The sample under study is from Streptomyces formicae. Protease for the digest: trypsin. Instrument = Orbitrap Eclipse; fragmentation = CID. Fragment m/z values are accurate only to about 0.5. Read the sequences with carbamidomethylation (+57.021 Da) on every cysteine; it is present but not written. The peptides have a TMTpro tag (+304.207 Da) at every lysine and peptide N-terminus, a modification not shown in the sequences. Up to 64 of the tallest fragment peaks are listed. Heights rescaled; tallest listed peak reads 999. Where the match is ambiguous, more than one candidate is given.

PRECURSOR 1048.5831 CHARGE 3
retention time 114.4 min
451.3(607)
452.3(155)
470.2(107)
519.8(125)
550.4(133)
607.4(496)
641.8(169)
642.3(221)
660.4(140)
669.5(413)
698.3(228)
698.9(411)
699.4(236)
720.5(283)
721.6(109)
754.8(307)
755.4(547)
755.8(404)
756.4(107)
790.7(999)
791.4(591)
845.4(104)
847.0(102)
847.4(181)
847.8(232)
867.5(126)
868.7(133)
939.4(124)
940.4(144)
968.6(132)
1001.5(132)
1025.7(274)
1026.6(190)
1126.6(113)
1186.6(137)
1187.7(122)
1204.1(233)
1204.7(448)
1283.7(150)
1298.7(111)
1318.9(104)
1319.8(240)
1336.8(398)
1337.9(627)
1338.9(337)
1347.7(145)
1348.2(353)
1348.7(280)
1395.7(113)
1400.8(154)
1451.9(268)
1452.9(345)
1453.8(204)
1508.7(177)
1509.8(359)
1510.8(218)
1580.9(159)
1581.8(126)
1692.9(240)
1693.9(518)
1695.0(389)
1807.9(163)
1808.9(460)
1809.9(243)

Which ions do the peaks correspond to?
790.7 (b12 2+), 451.3 (y1), 607.4 (y3), 1336.8 (y10), 720.5 (y4), 1025.7 (y7), 1451.9 (y11), 1319.8 (y10-NH3), 1692.9 (b13), 1026.6 (y7 13C), 847.4 (b13 2+), 1508.7 (b11), 641.8 (b9 2+), 1807.9 (b14), 452.3 (y1 13C), 1347.7 (b23 2+), 550.4 (y2), 968.6 (y6), 867.5 (y5), 519.8 (b7 2+), 939.4 (b6), 1395.7 (b10), 1126.6 (y8), 721.6 (y4 13C), 470.2 (b6 2+), 1318.9 (y10-H2O)

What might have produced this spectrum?
* DVADAYVDELIALDPITGTFLGVK (prob. 0.99)

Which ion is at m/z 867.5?
The peak at m/z 867.5 comes from y5, that is, the last 5 residues (FLGVK), charge 1+.

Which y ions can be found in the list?
y1, y2, y3, y4, y5, y6, y7, y8, y10 and y11.

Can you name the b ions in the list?
b6, b7, b9, b10, b11, b12, b13, b14 and b23.

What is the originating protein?
Uncharacterized protein (KY5_0425, A0A291Q1P0), residues 17 to 40.